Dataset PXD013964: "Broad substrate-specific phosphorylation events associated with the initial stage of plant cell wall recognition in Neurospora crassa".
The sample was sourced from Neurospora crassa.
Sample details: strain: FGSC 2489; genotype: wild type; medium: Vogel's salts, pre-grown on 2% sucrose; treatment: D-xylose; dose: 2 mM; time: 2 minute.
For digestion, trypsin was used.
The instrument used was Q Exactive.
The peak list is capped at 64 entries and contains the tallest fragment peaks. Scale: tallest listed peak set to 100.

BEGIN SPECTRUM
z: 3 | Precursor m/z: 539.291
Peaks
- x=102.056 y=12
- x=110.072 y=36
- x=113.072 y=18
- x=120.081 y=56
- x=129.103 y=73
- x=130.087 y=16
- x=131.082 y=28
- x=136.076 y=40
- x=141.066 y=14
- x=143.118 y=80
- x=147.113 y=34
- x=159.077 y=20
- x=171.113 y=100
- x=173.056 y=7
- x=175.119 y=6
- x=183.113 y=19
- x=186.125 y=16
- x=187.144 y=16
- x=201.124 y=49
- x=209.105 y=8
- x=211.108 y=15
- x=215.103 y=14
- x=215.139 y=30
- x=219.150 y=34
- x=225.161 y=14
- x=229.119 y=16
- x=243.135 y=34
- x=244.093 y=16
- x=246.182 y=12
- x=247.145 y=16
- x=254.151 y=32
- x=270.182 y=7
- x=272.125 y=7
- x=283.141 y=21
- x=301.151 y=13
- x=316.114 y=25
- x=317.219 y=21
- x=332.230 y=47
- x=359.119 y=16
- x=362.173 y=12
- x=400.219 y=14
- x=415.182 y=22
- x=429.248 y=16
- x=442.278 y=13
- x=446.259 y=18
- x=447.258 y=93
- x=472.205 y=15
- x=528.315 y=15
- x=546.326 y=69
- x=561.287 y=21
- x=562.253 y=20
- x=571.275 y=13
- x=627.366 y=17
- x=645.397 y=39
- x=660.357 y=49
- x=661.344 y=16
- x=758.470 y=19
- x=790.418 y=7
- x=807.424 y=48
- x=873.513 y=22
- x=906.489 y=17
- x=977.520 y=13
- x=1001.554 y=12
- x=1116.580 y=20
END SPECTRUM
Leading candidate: GTIEVDGADLVVN[Deamidated]GKK
P(correct): 99%
Mods: deamidation on N13
Theoretical neutral mass: 1614.8465 Da
From protein: Glyceraldehyde-3-phosphate dehydrogenase (gpd-1, P54118)
Interpreted peaks: 102.06 -> immonium E, 129.10 -> y1-H2O, 130.09 -> y1-NH3, 131.08 -> a2, 141.07 -> b2-H2O, 147.11 -> y1, 159.08 -> b2, 244.09 -> int DGA, 254.15 -> b3-H2O, 272.13 -> int VDG, 301.15 -> int N[Deamidated]GK, 332.23 -> y3, 359.12 -> int DGAD, 400.22 -> int VN[Deamidated]GK, 429.25 -> y4-H2O, 447.26 -> y4, 546.33 -> y5, 645.40 -> y6, 758.47 -> y7, 873.51 -> y8, 1001.55 -> y10, 1116.58 -> y11